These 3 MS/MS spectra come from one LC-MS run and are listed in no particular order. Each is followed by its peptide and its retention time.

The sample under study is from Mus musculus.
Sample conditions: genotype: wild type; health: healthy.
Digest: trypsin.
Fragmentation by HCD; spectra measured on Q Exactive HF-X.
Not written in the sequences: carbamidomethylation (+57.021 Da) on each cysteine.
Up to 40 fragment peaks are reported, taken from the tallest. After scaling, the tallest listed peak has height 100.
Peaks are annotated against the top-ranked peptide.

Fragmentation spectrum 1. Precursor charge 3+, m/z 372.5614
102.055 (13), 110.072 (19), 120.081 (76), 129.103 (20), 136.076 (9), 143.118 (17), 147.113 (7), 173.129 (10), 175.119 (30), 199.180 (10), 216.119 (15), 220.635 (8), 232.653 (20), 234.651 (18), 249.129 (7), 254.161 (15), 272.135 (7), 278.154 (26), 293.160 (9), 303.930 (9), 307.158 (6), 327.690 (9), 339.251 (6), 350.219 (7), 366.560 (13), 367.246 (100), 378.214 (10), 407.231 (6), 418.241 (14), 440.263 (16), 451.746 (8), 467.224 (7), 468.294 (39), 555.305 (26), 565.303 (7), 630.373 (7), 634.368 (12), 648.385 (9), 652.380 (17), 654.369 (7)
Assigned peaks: 175.12 y1; 232.65 b4²⁺; 234.65 y4²⁺; 254.16 b2; 339.25 a3; 350.22 b3-NH3; 366.56 precursor-H2O³⁺; 367.25 b3; 468.29 y4; 630.37 b6-H2O; 634.37 y6-H2O; 648.39 b6; 652.38 y6
Top candidate: RPLPPSPPVR
Confidence: 99%
Other possibilities: none
Recorded at 41.4 min

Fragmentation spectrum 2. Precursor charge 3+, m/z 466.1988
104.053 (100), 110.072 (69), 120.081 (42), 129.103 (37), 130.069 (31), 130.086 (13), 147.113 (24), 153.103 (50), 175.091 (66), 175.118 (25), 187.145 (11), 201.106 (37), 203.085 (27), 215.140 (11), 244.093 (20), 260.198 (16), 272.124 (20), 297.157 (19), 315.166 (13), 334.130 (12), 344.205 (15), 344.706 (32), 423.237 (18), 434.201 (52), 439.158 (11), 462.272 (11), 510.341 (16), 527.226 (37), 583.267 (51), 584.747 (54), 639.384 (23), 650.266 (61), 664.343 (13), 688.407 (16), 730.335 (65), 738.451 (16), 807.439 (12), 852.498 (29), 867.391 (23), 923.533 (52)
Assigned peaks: 104.05 immonium M; 110.07 immonium H; 120.08 immonium F; 175.12 y1; 201.11 a2; 334.13 b6²⁺; 423.24 y3; 434.20 y6²⁺; 439.16 internal-DGEH; 583.27 y4; 584.75 y9²⁺; 650.27 y10²⁺; 730.34 y5; 867.39 y6
Top candidate: PMDGEHFCFTR
Confidence: 99%
Other possibilities: none
Recorded at 73.4 min

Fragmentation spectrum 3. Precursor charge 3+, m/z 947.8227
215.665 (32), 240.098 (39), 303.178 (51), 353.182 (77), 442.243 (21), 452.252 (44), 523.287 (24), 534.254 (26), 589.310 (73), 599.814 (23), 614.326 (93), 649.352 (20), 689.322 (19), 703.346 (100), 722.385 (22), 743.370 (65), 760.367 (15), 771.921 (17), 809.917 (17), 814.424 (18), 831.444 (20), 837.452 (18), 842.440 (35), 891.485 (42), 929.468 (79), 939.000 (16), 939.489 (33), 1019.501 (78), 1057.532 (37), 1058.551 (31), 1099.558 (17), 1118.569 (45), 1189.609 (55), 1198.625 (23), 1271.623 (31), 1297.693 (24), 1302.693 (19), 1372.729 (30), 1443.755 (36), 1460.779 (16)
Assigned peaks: 303.18 y2; 442.24 b4; 589.31 b5; 599.81 b11²⁺; 614.33 y5; 649.35 b12²⁺; 743.37 y6; 814.42 b7; 842.44 y7; 929.47 y8; 1057.53 y9; 1099.56 b10; 1118.57 y21-NH3²⁺; 1198.63 b11; 1271.62 y11; 1297.69 b12
Top candidate: DRAVFPQN[+0.9840]GLVVSSVDVQSVEPVDQR
Confidence: 90%
Other possibilities: none
Recorded at 91.2 min